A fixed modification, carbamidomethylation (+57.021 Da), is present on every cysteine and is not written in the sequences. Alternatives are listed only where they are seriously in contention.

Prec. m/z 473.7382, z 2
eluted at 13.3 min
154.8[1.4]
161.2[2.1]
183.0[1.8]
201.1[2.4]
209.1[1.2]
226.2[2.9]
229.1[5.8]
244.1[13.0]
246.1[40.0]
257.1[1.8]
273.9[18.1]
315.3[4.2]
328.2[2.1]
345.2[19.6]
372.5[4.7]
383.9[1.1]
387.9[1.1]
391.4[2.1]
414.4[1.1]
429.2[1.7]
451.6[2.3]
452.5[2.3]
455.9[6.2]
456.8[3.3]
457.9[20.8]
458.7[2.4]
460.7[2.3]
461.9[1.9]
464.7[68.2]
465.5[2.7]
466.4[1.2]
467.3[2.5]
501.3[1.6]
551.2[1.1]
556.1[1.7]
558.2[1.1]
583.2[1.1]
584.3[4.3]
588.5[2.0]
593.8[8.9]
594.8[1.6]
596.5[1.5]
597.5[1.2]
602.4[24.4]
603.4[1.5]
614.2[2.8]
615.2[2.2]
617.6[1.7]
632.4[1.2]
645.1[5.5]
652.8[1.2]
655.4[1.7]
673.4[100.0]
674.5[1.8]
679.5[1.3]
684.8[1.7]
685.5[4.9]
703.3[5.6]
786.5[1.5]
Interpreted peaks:
  244.1 y2
  315.3 y3
  602.4 y6
  673.4 y7
  273.9 b2
  345.2 b3
  703.3 b7
  226.2 y2-H2O
  584.3 y6-H2O
  614.2 b6-H2O
  685.5 b7-H2O
  246.1 a2
  464.7 prec-H2O++
  603.4 y6 13C
  674.5 y7 13C
Suggested sequence: CLAETGAPK [high, 99%]
Mods: only the fixed ones
Formula: C39H67N11O14S
Theoretical neutral mass: 945.4590 Da
Mass error: +3.0 ppm
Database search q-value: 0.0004
Neutral mass: 945.462 Da

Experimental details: Species in the dataset: Acetobacterium wieringae and Anaerotignum neopropionicum DSM 3847. The sample: strain: Acetobacterium wieringae strain JM + Anaerotignum neopropionicum DSM 3847; material: cell pellet; treatment: carbon monoxide with 20 mM acetate; medium: basal medium with 1 mM formate, 0.1 g/L yeast extract, 20 mM acetate, CO/N2/CO2 (50:30:20) headspace; time: day 15; extract: SDS lysate, in-gel trypsin digest; fraction: gel slice 2. Cleaved with trypsin. Fragmentation was carried out by CID, with LTQ Orbitrap as the instrument. Fragments were measured at unit resolution, so match them within 0.5 m/z.